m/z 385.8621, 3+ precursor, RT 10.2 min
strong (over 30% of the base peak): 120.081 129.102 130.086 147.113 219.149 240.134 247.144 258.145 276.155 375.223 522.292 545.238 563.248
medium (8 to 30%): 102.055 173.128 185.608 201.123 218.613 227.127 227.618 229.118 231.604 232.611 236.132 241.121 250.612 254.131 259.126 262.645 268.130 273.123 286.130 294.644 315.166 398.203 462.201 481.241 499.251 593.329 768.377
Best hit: KEGM(+15.99)TAFVEK, probability 0.99
PTMs: oxidation on M4 | Molecular formula: C50H82N12O17S | Calculated monoisotopic mass: 1154.5642 Da | Precursor mass error: +0.3 ppm | Intensity explained: 82% | Bond coverage: 8 of 9 | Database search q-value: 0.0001 | Protein: Enoyl-CoA hydratase, mitochondrial (ECHS1, P30084) | Residues: 273-282 | Organism: Homo sapiens | Measured neutral mass: 1154.564 Da | Residues the ladder does not order: K1-E2
Marked peaks: y4+ 522.292; immonium F 120.081; b2+ 258.145; y1-H2O+ 129.102; y2+ 276.155; y1+ 147.113; y3+ 375.223; int(FV-CO) 219.149; b5-H2O+ 545.238; b2-H2O+ 240.134; y1-NH3+ 130.086; int(FV) 247.144; b5+ 563.248; b4-CH4SO+ 398.203; y2-NH3+ 259.126; b3+ 315.166; b5-H2O++ 273.123; b4+ 462.201; int(VE-CO) 201.123; y5+ 593.329; b2-NH3+ 241.121; b5-CH4SO+ 499.251; b4++ 231.604; int(VE) 229.118; immonium E 102.055

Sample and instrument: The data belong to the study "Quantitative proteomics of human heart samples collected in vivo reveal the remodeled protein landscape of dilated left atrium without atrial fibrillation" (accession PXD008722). Sample organism: Homo sapiens. Recorded for this sample: material: right atrium biopsy; clinical group: mitral valve regurgitation; fraction: 10. Proteolytic enzyme: trypsin. The measurements used Q Exactive as the mass spectrometer and HCD for fragmentation.